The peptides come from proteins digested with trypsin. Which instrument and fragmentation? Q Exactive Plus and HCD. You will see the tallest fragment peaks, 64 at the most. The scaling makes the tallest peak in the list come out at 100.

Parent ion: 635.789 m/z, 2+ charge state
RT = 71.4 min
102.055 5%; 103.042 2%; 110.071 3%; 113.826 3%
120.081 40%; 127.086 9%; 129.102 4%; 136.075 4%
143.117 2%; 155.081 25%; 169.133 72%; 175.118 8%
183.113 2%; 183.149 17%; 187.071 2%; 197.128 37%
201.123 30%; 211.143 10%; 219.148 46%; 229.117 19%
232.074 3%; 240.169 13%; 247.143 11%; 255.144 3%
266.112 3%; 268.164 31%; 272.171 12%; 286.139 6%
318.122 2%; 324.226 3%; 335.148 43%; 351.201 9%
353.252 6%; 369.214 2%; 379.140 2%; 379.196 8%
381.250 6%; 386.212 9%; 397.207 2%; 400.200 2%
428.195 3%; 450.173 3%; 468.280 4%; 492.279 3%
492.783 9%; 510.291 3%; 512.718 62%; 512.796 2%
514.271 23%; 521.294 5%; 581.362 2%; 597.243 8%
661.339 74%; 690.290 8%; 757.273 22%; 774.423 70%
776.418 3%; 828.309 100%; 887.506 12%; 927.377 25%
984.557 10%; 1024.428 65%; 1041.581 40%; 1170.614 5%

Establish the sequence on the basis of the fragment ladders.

Neutral mass 1269.563 Da (precursor m/z 635.789, 2+).

y series, C-terminal end first, starting from the mass of water plus a proton (19.018):
y1 175.118: +156.100 = R
y2 335.148: +160.030 = C(+57.02)
y3 450.173: +115.025 = D
y4 597.243: +147.070 = F
y5 757.273: +160.030 = C(+57.02)
y6 828.309: +71.036 = A
y7 927.377: +99.068 = V
y8 1024.428: +97.051 = P
Intact peptide (MH+) less the final y ion: 246.14 = a gap (could be F + V, in either order)

These singly charged ions give only part of the sequence: [gap 246.14]PVAC(+57.02)FDC(+57.02)R.

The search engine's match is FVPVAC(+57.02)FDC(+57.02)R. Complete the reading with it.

- FV: calculated 246.137, observed 246.14
Calculated mass 1269.563 Da; observed 1269.563 Da.

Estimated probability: 99%
Labelled peaks: 175.118 is y1 | 335.148 is y2 | 450.173 is y3 | 597.243 is y4 | 757.273 is y5 | 379.140 is y5 2+ | 828.309 is y6 | 927.377 is y7 | 1024.428 is y8 | 512.718 is y8 2+ | 247.143 is b2 | 318.122 is y2-NH3 | 219.148 is a2 | 169.133 is internal-VP-CO | 197.128 is internal-VP | 232.074 is internal-AC(+57.02) | 268.164 is internal-PVA | 428.195 is internal-PVAC(+57.02) | 690.290 is internal-PVAC(+57.02)FD | 120.081 is F immonium
Apparently also in the isolation window: VEGPILFQNPR (2+), giving 229.117 is b2 | 272.171 is y2 | 286.139 is b3 | 386.212 is y3 | 514.271 is y4 | 661.339 is y5 | 774.423 is y6 | 887.506 is y7 | 984.557 is y8 | 1041.581 is y9 | 1170.614 is y10